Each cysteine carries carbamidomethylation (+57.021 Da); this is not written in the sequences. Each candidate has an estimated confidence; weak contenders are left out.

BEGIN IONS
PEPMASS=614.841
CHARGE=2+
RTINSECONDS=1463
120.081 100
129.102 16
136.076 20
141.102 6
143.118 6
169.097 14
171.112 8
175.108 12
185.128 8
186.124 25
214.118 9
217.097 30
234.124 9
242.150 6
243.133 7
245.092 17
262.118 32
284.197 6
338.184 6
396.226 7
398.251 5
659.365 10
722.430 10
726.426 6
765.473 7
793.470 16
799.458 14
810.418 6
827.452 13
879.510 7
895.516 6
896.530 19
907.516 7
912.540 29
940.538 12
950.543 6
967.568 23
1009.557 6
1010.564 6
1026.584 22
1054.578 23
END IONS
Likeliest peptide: FNAGIRPAINVG
Est. probability: 99%
Molecular formula: C55H89N17O15; Monoisotopic mass: 1227.6724 Da; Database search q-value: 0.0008; Observed mass: 1227.667 Da
Peak labels: 120.08 is F immonium, 141.10 is internal-PA-28, 143.12 is internal-GI-28, 169.10 is internal-PA, 171.11 is internal-GI, 175.11 is y2, 185.13 is internal-AI, 186.12 is internal-NV-28, 214.12 is internal-NV, 234.12 is a2, 242.15 is internal-AGI, 245.09 is b2-17, 262.12 is b2, 396.23 is internal-PAIN, 398.25 is internal-AGIR, 659.37 is b6, 726.43 is y7, 799.46 is a8, 810.42 is b8-17, 827.45 is b8, 879.51 is y9-17, 896.53 is y9, 912.54 is a9, 940.54 is b9, 950.54 is y10-17, 967.57 is y10, 1026.58 is a10, 1054.58 is b10

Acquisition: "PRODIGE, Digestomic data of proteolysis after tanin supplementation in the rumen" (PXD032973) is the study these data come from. The origin of the sample is Medicago x varia. No enzymatic digestion preceded the measurement of these peptides.